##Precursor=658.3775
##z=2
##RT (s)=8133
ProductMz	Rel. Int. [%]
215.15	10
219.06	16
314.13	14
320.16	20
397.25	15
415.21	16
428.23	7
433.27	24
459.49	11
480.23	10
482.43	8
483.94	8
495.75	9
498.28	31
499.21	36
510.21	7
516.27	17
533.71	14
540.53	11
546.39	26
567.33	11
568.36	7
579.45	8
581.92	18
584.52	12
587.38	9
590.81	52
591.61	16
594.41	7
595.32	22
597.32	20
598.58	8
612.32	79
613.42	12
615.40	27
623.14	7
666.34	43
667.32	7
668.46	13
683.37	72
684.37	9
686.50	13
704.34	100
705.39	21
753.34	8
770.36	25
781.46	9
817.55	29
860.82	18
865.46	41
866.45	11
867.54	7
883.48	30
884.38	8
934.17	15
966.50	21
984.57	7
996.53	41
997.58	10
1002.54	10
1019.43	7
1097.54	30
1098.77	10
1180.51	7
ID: DVVNALASILTTV
ID confidence: firm, 99%
Competing matches: none found
Modified residues: none; Chemical formula: C58H102N14O20; Theoretical neutral mass: 1314.7395 Da; Mass error: +0.7 ppm; Share of listed intensity explained: 65%; Bond coverage: 10 of 12; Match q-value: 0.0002; Protein: NADPH--cytochrome P450 reductase (ccr1, P36587); Residues: 644-656; Protein's organism: Schizosaccharomyces pombe; Neutral mass: 1314.740 Da
Fragment annotation: 215.15 -> b2, 219.06 -> y2, 314.13 -> b3, 320.16 -> y3, 415.21 -> y4-H2O, 428.23 -> b4, 433.27 -> y4, 499.21 -> b5, 546.39 -> y5, 594.41 -> b6-H2O, 595.32 -> b6-NH3, 612.32 -> b6, 613.42 -> b6 iso1, 615.40 -> y6-H2O, 666.34 -> b7-NH3, 667.32 -> b7-NH3 iso1, 683.37 -> b7, 684.37 -> b7 iso1, 704.34 -> y7, 705.39 -> y7 iso1, 753.34 -> b8-NH3, 770.36 -> b8, 817.55 -> y8, 865.46 -> b9-H2O, 883.48 -> b9, 884.38 -> b9 iso1, 984.57 -> y10-H2O, 996.53 -> b10, 997.58 -> b10 iso1, 1002.54 -> y10, 1097.54 -> b11, 1180.51 -> b12-H2O

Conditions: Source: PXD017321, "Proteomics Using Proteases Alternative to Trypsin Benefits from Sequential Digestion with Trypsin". Source species: Schizosaccharomyces pombe OY26. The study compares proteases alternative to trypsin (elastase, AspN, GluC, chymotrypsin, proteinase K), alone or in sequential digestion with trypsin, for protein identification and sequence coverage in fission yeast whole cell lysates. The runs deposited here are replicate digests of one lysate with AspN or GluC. Conditions of this sample: strain: oy26; material: whole cell lysate; extract: in-gel digest with AspN. The protease here was Asp-N. Measured on LTQ Orbitrap Elite (CID). Fragment m/z values are accurate only to about 0.5.